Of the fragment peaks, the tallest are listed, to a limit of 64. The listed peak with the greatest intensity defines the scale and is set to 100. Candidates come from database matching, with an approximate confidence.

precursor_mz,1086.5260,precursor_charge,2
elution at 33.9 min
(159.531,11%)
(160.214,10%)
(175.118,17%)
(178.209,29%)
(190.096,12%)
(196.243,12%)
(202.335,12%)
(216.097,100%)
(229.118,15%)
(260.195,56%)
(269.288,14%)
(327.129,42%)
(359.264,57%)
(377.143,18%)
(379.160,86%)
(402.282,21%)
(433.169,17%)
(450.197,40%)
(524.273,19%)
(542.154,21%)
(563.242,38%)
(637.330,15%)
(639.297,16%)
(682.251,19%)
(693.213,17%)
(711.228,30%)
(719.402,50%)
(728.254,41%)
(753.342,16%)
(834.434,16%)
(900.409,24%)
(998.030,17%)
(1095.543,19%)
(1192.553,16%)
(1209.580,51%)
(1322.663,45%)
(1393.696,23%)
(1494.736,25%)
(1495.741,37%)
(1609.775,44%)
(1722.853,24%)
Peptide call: TNYAIDTALNNFDSTEVRK
Match probability: 99%
Other possibilities: -
PTMs: none
Molecular formula: C93H146N26O34
Calculated mass: 2171.0495 Da
Precursor error: -5.5 ppm
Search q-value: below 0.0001
Taxon: Flavobacterium johnsoniae
Order taken from the database: T1-N2, N11-F12, S14-E16, V17-K19
Assigned peaks:
(159.531,11%) none
(160.214,10%) none
(175.118,17%) none
(178.209,29%) none
(190.096,12%) none
(196.243,12%) none
(202.335,12%) none
(216.097,100%) b2
(229.118,15%) internal ID
(260.195,56%) none
(269.288,14%) none
(327.129,42%) none
(359.264,57%) none
(377.143,18%) internal NFD
(379.160,86%) b3
(402.282,21%) y3
(433.169,17%) b4-NH3
(450.197,40%) b4
(524.273,19%) none
(542.154,21%) none
(563.242,38%) none
(637.330,15%) none
(639.297,16%) none
(682.251,19%) none
(693.213,17%) none
(711.228,30%) none
(719.402,50%) y6
(728.254,41%) none
(753.342,16%) none
(834.434,16%) y7
(900.409,24%) none
(998.030,17%) none
(1095.543,19%) y9
(1192.553,16%) y10-NH3
(1209.580,51%) y10
(1322.663,45%) y11
(1393.696,23%) y12
(1494.736,25%) y13
(1495.741,37%) y13 iso1
(1609.775,44%) y14
(1722.853,24%) y15

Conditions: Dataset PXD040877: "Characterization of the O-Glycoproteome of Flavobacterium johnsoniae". Derived from Flavobacterium johnsoniae UW101. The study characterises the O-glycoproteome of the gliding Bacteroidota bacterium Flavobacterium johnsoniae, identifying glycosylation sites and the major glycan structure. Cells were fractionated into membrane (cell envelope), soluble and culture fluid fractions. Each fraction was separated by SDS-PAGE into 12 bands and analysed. Sample conditions: strain: UW101; material: soluble fraction; extract: SDS-PAGE gel bands, trypsin digest. Digestion was done with trypsin. Acquisition instrument: Orbitrap Fusion Lumos.